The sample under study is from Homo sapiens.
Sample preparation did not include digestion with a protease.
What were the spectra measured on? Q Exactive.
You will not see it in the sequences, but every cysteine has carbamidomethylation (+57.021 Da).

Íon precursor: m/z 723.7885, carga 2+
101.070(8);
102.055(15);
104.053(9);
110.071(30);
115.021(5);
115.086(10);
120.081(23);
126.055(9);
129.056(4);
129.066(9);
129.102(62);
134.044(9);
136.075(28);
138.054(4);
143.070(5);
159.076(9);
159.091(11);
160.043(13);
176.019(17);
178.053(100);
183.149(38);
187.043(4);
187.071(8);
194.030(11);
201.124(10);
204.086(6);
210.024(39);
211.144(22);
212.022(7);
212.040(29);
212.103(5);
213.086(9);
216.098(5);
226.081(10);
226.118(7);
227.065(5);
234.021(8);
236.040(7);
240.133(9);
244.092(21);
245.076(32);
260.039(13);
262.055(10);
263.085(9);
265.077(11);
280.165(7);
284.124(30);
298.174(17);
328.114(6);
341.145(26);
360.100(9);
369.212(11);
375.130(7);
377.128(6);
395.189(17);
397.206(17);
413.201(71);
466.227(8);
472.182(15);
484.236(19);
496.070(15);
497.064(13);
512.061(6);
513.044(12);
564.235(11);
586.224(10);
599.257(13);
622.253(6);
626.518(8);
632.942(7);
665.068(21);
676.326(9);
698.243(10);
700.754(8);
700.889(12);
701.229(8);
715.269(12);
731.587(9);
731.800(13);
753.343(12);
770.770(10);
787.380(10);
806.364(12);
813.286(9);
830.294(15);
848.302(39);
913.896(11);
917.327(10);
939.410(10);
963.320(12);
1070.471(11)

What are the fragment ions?
y1 +D (134.044) | y2 +E (263.085) | y3 +N (377.128) | y7 (848.302) | y8 +D (963.320) | b2 +AD (187.071) | b3 +P (284.124) | b4 +L (397.206) | b5 +S (484.236) | b6 +D (599.257) | b9 +PDQ (939.410) | y2-H2O (245.076) | y3-NH3 (360.100) | y7-H2O (830.294) | b5-H2O (466.227) | a2 (159.076) | a4 (369.212) | prec-NH3(2+) (715.269) | immonium Q (101.070) | immonium E (102.055) | immonium M (104.053)

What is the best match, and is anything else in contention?
* ADPLSDPDQMNED	0.99

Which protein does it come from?
Pro-glucagon (GCG, P01275), residues 38 to 50.